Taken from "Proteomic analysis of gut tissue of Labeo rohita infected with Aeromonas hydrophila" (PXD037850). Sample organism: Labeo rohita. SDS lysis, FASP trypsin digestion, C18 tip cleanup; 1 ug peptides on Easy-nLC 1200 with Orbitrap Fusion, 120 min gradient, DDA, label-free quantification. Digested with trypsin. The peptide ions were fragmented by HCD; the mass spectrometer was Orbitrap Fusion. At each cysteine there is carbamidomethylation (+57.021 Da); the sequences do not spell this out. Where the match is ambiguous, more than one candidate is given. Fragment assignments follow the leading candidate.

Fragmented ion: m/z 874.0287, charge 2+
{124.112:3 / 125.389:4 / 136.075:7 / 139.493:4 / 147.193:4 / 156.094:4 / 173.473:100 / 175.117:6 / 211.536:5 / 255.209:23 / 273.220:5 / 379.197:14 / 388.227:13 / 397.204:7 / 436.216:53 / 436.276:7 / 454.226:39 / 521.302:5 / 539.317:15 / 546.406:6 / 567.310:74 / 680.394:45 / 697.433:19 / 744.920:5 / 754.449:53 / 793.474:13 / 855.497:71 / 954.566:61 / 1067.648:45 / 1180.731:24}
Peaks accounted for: 175.12 = y1 +R, 388.23 = y3 +VN, 697.43 = y6 +PLV, 754.45 = y7 +G, 855.50 = y8 +T, 954.57 = y9 +V, 1067.65 = y10 +L, 1180.73 = y11 +L, 397.20 = b4, 454.23 = b5 +G, 567.31 = b6 +L, 680.39 = b7 +L, 793.47 = b8 +L, 379.20 = b4-H2O, 436.22 = b5-H2O, 539.32 = a6
Assignment: (pyro)-QLATGLLLVTGPLVVNR
Conf.: 99%
PTMs: cyclisation to pyroglutamate on the N-terminus | Elemental formula: C80H139N21O22 | Error: +1.4 ppm | Measured neutral mass: 1746.043 Da | Order not shown by the fragments: Q1-T4, P12-V14, V15-N16